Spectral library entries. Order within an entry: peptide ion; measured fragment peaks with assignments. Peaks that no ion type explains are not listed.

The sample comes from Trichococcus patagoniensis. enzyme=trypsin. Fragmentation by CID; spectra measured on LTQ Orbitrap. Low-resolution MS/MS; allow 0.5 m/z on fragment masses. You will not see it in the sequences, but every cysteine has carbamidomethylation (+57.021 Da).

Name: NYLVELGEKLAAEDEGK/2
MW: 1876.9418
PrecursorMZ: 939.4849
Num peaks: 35
277.95 13 b2
391.14 49 b3
577.10 6 y5
602.02 23 b5-NH3
619.09 11 b5
648.21 34 y6
649.24 8 y6 M+1
694.92 19 y13^2
714.08 11 b6-H2O
719.08 33 y7
720.19 10 y7 M+1
744.30 32 y14^2
789.10 10 b7
800.83 43 y15^2
832.32 37 y8
882.58 15 y16^2
918.40 8 b8
930.59 27 prec-H2O^2
960.47 43 y9
1089.36 9 y10
1128.42 19 y11-H2O
1146.34 100 y11
1147.50 14 y11 M+1
1159.57 49 b10
1230.34 30 b11
1259.38 83 y12
1301.66 20 b12
1370.63 22 y13-H2O
1388.40 66 y13
1389.51 8 y13 M+1
1430.60 8 b13
1469.48 8 y14-H2O
1487.29 41 y14
1600.85 17 y15
1674.73 10 b15
Confidence: 99%

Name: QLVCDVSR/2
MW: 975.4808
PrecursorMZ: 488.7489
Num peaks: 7
262.20 10 y2
361.25 4 y3
368.18 11 y6^2
476.24 8 y4
479.83 100 prec-H2O^2
636.21 13 y5
735.37 9 y6
Confidence: 99%

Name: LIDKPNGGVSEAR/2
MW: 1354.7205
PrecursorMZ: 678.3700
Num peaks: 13
246.30 9 y2
341.94 4 b3
507.84 36 y10^2
565.42 26 y11^2
618.22 2 y6
680.99 12 b6
886.29 100 y9
887.17 23 y9 M+1
1110.31 18 b11
1111.27 8 b11 M+1
1129.34 14 y11
1130.50 2 y11 M+1
1242.46 5 y12
Confidence: 99%

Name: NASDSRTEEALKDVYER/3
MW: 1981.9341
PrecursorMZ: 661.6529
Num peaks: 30
467.25 8 y3
497.36 23 y8^2
522.46 9 b10-H2O^2
531.40 10 b10^2
532.85 16 y13^3
552.90 11 y9-H2O^2
561.83 14 y9^2
566.43 17 y4
567.40 3 y4 M+1
623.71 15 y16^3
651.93 15 b12^2
681.35 58 y5
682.42 12 y5 M+1
709.49 17 b13^2
732.40 2 b7
798.50 40 y13^2
809.36 26 y6
810.28 5 y6 M+1
856.20 20 y14^2
861.31 15 b8
862.39 5 b8 M+1
899.66 100 y15^2
922.41 6 y7
935.20 13 y16^2
990.45 20 b9
991.43 4 b9 M+1
1061.25 29 b10
1062.26 7 b10 M+1
1174.43 47 b11
1175.32 11 b11 M+1
Confidence: 99%

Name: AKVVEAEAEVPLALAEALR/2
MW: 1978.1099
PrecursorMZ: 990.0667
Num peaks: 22
358.87 9 y3
542.25 7 y5-NH3
598.31 26 b6
699.14 5 a7
727.35 10 b7
798.45 55 b8
840.86 7 y16^2
909.16 9 b9-H2O
927.21 38 b9
928.12 10 b9 M+1
953.42 100 y9
954.39 30 y9 M+1
981.03 12 prec-H2O^2
1026.13 81 b10
1052.49 13 y10
1181.55 26 y11
1252.86 20 y12
1253.85 10 y12 M+1
1381.33 15 y13
1452.59 27 y14
1581.72 5 y15
1804.98 4 b18
Confidence: 99%